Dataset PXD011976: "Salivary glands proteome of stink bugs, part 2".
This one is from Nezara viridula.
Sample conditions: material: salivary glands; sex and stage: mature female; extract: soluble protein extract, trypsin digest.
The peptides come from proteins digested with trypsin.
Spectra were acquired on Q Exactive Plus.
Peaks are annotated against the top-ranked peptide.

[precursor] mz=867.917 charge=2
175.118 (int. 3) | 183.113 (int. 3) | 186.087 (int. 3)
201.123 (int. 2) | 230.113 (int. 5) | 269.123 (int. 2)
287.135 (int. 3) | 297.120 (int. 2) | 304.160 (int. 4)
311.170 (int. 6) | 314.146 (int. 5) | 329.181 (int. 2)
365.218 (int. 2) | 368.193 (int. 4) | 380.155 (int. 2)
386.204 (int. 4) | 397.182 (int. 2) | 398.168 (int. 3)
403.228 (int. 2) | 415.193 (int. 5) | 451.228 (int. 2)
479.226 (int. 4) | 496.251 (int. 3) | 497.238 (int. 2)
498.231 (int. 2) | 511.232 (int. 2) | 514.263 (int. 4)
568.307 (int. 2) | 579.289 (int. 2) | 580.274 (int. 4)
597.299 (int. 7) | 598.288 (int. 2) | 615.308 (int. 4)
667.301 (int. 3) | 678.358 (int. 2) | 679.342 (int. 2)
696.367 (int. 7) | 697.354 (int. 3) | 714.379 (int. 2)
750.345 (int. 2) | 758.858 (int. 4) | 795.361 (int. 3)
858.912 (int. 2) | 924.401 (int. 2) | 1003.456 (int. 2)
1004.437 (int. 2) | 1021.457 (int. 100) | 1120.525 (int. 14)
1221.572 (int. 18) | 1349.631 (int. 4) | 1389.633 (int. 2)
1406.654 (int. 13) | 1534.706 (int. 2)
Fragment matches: 175.118: y1; 304.160: y2; 580.274: y4; 667.301: y5; 795.361: y6; 924.401: y7; 1021.457: y8; 511.232: y8++; 1120.525: y9; 1221.572: y10; 1349.631: y11; 1406.654: y12; 1534.706: y13; 201.123: b2; 329.181: b3; 386.204: b4; 514.263: b5; 615.308: b6; 714.379: b7; 287.135: y2-NH3; 415.193: y3-H2O; 1003.456: y8-H2O; 1004.437: y8-NH3; 1389.633: y12-NH3; 758.858: y13-H2O++; 183.113: b2-H2O; 311.170: b3-H2O; 368.193: b4-H2O; 496.251: b5-H2O; 497.238: b5-NH3; 597.299: b6-H2O; 598.288: b6-NH3; 696.367: b7-H2O; 697.354: b7-NH3; 858.912: prec-H2O++; 186.087: internal QG; 230.113: internal TQ; 314.146: internal QGQ
Possible identities:
* VTQGQTVPEQSFEER [secure]
Chemical formula: C73H115N21O28 | Calculated mass: 1733.8220 Da | Cleavages seen: 12 of 14 | Order not shown by the fragments: V1-T2, F12-E13